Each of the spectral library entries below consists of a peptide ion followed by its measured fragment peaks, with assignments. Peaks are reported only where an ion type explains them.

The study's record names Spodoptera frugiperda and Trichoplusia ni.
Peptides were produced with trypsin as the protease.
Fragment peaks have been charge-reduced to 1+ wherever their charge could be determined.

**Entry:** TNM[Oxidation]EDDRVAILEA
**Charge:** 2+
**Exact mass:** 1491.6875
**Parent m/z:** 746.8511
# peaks
m/z:201.087 | i:373 | annotation:y2-18
m/z:215.139 | i:140 | annotation:int. LE-28
m/z:216.098 | i:114 | annotation:b2
m/z:219.097 | i:56 | annotation:y2
m/z:243.135 | i:251 | annotation:int. LE
m/z:332.186 | i:37 | annotation:y3
m/z:489.202 | i:34 | annotation:b8(2+)
m/z:516.217 | i:41 | annotation:b9-17(2+)
m/z:572.264 | i:35 | annotation:b10-18(2+)
m/z:878.335 | i:39 | annotation:b7
m/z:984.440 | i:166 | annotation:b9-64
m/z:1001.522 | i:62 | annotation:y9
m/z:1048.442 | i:999 | annotation:b9
m/z:1097.522 | i:211 | annotation:b10-64
m/z:1130.562 | i:108 | annotation:y10
m/z:1133.525 | i:143 | annotation:a10
m/z:1144.514 | i:126 | annotation:b10-17
m/z:1161.531 | i:373 | annotation:b10
m/z:1210.598 | i:60 | annotation:b11-64
m/z:1274.598 | i:216 | annotation:b11
Confidence: firm